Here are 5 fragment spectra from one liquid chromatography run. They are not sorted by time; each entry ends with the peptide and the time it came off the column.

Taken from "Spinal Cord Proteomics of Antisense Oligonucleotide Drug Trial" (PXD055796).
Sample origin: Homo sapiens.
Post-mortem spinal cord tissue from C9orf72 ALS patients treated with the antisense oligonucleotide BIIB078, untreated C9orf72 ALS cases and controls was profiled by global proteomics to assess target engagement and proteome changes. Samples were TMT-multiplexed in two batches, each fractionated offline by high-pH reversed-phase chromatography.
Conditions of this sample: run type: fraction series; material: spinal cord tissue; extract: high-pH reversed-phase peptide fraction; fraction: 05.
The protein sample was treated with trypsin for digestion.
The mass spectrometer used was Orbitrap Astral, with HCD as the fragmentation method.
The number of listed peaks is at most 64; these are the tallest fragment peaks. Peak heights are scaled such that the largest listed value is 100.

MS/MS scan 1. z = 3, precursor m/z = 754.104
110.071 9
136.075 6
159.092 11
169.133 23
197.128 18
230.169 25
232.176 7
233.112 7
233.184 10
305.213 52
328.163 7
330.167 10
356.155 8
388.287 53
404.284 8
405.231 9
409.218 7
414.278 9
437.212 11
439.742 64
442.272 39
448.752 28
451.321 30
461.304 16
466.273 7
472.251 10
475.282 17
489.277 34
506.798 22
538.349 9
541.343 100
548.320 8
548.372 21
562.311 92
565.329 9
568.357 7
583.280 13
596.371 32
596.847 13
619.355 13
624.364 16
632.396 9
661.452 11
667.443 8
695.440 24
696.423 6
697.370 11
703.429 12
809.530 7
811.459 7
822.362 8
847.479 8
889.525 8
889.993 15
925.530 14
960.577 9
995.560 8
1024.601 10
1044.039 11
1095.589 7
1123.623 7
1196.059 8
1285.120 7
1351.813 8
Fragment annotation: y2 +VD = 233.11, y3 +P = 330.17, y5 +YK[+304.2071] = 925.53, y6 +V = 1024.60, b1 +[+304.2071]-H = 442.27, b2 +V = 541.34, b6++ = 405.23, b7++ +S = 448.75, b8 +V = 995.56, b9 +Q = 1123.62, b9++ = 562.31, y8-H2O++ = 624.36, b7-H2O++ = 439.74, b8-H2O++ = 489.28, a1 = 414.28, int(VP-CO) = 169.13, int(VP) = 197.13, int(PGGGS) = 356.16, int(YK[+304.2071]) = 596.37, int(VYK[+304.2071]) = 695.44, imm(H) = 110.07, imm(Y) = 136.08, intact tag = 305.21
Peptide: [+304.2071]-HVPGGGSVQIVYK[+304.2071]PVD - 0.99
Recorded at 6.5 min

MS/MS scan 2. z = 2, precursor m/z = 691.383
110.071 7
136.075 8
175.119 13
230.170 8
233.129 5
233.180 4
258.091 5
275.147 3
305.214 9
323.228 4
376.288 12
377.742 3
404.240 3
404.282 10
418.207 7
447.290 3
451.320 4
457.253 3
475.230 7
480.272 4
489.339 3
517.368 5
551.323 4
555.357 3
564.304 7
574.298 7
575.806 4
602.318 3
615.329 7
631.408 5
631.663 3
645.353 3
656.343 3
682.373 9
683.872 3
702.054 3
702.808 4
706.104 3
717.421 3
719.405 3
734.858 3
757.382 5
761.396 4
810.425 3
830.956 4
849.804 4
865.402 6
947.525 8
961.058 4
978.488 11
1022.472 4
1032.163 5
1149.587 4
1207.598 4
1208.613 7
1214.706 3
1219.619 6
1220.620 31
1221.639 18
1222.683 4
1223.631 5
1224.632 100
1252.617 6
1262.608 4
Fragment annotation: y1 +R = 175.12, y7 = 865.40, y8 +L = 978.49, b1 +[+304.2071]-V = 404.28, b2 +L = 517.37, b3 +N = 631.41, b6 +C[+57.0215]VG = 947.53, y3-NH3 = 418.21, y4-NH3 = 475.23, y5-NH3 = 574.30, a1 = 376.29, prec-H2O++ = 682.37, imm(Y) = 136.08, intact tag = 305.21
Peptide: [+304.2071]-VLNC[+57.0215]VGPYR - 0.98
Recorded at 5.1 min

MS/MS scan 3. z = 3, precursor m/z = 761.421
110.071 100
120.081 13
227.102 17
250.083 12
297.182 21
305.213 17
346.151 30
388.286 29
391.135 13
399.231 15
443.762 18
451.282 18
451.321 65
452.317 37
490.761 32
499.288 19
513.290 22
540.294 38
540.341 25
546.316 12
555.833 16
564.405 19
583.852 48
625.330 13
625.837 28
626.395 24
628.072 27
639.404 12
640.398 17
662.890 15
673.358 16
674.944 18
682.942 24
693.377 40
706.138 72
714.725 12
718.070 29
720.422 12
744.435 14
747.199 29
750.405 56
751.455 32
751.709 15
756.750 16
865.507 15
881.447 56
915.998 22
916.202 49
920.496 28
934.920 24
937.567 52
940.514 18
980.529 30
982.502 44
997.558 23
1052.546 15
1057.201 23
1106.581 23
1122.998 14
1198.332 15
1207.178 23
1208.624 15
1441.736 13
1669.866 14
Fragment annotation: y1 +K[+304.2071] = 451.32, y2 +L = 564.41, y5 +PEF = 937.57, y13++ = 916.00, b4 = 750.41, b5 +M = 881.45, b6 +V = 980.53, b8 +VE = 1208.62, b9++ +H = 673.36, imm(H) = 110.07, imm(F) = 120.08, intact tag = 305.21
Peptide: [+304.2071]-FPNSMVVEHPEFLK[+304.2071] - 0.99
Recorded at 10.4 min

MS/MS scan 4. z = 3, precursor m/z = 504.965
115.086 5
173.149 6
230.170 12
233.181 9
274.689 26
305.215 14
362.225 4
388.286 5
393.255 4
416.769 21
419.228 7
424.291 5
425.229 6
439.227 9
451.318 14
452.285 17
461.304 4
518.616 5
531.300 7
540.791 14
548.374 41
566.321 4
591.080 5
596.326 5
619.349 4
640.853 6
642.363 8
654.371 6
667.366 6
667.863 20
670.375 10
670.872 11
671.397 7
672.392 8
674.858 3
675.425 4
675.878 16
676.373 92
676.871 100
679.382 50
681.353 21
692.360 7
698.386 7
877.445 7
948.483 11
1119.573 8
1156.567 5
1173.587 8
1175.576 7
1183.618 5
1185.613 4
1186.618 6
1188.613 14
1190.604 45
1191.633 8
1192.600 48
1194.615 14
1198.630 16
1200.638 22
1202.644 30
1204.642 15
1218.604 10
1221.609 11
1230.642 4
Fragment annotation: y1 +K[+304.2071] = 451.32, y2 +P = 548.37, y2++ = 274.69, y5++ +RGA = 416.77, y8++ +GGD = 531.30, b1 +[+304.2071]-F = 452.29, b3 +GG = 566.32, b4 +D = 681.35, b5++ +R = 419.23, b6-NH3 = 877.45, b6-NH3++ = 439.23, b7-NH3 = 948.48, a1 = 424.29, intact tag = 305.22
Peptide: [+304.2071]-FGGDRGAPK[+304.2071] - 0.99
Recorded at 2.0 min

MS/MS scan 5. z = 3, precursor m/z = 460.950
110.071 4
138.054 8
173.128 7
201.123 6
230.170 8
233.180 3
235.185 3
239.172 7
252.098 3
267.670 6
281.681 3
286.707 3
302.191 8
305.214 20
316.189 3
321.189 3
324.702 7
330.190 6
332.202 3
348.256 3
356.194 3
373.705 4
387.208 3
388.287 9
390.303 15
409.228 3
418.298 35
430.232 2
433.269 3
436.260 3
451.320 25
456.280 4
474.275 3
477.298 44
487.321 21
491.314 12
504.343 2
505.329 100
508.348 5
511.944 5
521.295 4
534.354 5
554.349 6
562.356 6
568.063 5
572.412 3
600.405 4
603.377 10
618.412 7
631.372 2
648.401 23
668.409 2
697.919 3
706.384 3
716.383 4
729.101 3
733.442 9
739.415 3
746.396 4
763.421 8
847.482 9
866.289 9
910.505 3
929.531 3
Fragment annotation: y1 +K[+304.2071] = 451.32, y2 +T[-18.0106] = 534.35, y3 +N = 648.40, y3++ = 324.70, y4 +D = 763.42, b1 +[+304.2071]-L = 418.30, b2 +S = 505.33, b3 +L = 618.41, b4 +D = 733.44, b5 +N = 847.48, y3-NH3 = 631.37, y3-NH3++ = 316.19, y4-NH3 = 746.40, y4-NH3++ = 373.71, b2-H2O = 487.32, b3-H2O = 600.41, a1 = 390.30, int(SL-CO) = 173.13, int(SL) = 201.12, intact tag = 305.21
Peptide: [+304.2071]-LSLDNT[-18.0106]K[+304.2071] - 0.90
Recorded at 5.0 min